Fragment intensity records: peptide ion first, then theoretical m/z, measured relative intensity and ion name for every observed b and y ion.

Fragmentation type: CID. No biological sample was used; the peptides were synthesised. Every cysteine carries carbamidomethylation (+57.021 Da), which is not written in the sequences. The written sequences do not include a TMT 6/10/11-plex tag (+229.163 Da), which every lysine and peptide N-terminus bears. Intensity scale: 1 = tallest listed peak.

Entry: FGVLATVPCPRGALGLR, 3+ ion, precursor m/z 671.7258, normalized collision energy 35
229.658 0.018 [y4++]
345.224 0.035 [y3]
377.239 0.246 [b1]
420.264 0.088 [y8++]
434.260 0.175 [b2]
458.309 0.053 [y4]
500.279 0.018 [y9++]
529.346 0.035 [y5]
533.328 0.456 [b3]
548.806 0.211 [y10++]
586.367 0.158 [y6]
598.340 0.123 [y11++]
646.413 0.491 [b4]
648.864 0.193 [y12++]
684.382 0.246 [y13++]
714.405 0.105 [b11++]
717.450 0.333 [b5]
740.924 0.631 [y14++]
742.468 0.193 [y7]
742.916 0.053 [b12++]
778.434 0.070 [b13++]
790.459 0.211 [y15++]
818.497 1.000 [b6]
834.977 0.105 [b14++]
839.521 0.035 [y8]
863.487 0.544 [b15++]
917.566 0.175 [b7]
920.029 0.474 [b16++]
1096.604 0.088 [y10]
1174.649 0.018 [b9]

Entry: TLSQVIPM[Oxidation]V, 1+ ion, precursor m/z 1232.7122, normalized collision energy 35
444.302 0.010 [b2]
531.334 0.020 [b3]
659.393 0.150 [b4]
758.461 0.430 [b5]
871.545 1.000 [b6]
1115.633 0.030 [b8]

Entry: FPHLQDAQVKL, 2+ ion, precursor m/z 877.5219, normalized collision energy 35
377.239 0.380 [b1]
474.291 0.040 [b2]
489.360 0.330 [y2]
519.782 0.020 [b7++]
572.350 0.020 [y8++]
583.811 0.040 [b8++]
588.428 0.160 [y3]
611.350 0.170 [b3]
633.346 0.040 [b9++]
640.880 0.160 [y9++]
689.406 0.810 [y10++]
716.487 0.140 [y4]
724.434 0.180 [b4]
787.524 1.000 [y5]
811.975 0.810 [b10++]
852.493 0.180 [b5]
902.551 0.250 [y6]
967.520 0.700 [b6]
1030.609 0.460 [y7]
1038.557 0.090 [b7]
1143.693 0.390 [y8]
1166.616 0.120 [b8]
1265.684 0.190 [b9]
1280.752 0.090 [y9]
1377.805 0.960 [y10]

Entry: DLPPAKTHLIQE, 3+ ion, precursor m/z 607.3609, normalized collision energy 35
276.119 0.125 [y2]
345.197 0.125 [b1]
389.203 0.100 [y3]
458.281 0.100 [b2]
502.287 0.050 [y4]
540.845 0.275 [b6++]
549.329 0.250 [y7++]
584.848 0.025 [y8++]
591.368 0.400 [b7++]
639.346 0.050 [y5]
659.898 1.000 [b8++]
681.901 0.100 [y10++]
716.440 0.750 [b9++]
723.424 0.025 [b5]
738.443 0.100 [y11++]
740.394 0.075 [y6]
772.982 0.900 [b10++]
837.011 0.025 [b11++]

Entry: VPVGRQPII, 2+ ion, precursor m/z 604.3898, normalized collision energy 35
329.239 0.390 [b1]
342.239 0.010 [y3]
369.745 0.070 [b5++]
433.774 0.070 [b6++]
440.274 0.010 [y8++]
482.301 0.020 [b7++]
525.360 0.110 [b3]
538.843 0.150 [b8++]
582.381 0.020 [b4]
683.420 0.020 [y6]
738.482 0.030 [b5]
782.488 0.010 [y7]
866.541 0.010 [b6]
879.541 1.000 [y8]